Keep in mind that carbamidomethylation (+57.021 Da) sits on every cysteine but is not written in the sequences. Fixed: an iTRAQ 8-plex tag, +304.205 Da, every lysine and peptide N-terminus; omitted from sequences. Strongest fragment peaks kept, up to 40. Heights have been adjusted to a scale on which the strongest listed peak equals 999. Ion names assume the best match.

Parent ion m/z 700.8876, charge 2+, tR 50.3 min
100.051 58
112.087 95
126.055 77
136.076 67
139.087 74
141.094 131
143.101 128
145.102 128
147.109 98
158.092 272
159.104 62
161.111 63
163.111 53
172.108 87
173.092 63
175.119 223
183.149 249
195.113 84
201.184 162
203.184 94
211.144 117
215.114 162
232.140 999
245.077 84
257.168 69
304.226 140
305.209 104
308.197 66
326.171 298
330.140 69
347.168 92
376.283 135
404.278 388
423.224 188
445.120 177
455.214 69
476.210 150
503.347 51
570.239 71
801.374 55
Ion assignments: 112.087 is Imm-R-17 | 158.092 is y1-17 | 175.119 is y1 | 183.149 is int(PL-28) | 195.113 is int(PP) | 211.144 is int(PL) | 215.114 is y2-17 | 232.140 is y2 | 245.077 is int(DE) | 305.209 is whole tag | 308.197 is int(PPL) | 326.171 is int(PLD) | 330.140 is y3-17 | 347.168 is y3 | 376.283 is a1 | 404.278 is b1 | 423.224 is int(PPLD) | 455.214 is int(PLDE) | 476.210 is y4 | 503.347 is b2 | 570.239 is int(PLDED) | 801.374 is y7
Hits: {"VVPPLDEDGR": "99%"}
Formula: C54[13C]7H101N16[15N]O20; Precursor mass error: -0.5 ppm; Share of listed intensity explained: 70%; Bond coverage: 7 of 9; Neutral mass: 1399.761 Da; Residues the ladder does not order: P4-D6

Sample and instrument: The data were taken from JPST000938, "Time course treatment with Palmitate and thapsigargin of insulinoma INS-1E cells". Organism: Rattus rattus. Sample conditions: material: INS-1E insulinoma cells; strain: INS-1E. The peptides come from proteins digested with trypsin. For these measurements the instrument was LTQ Orbitrap Velos and fragmentation was done by HCD.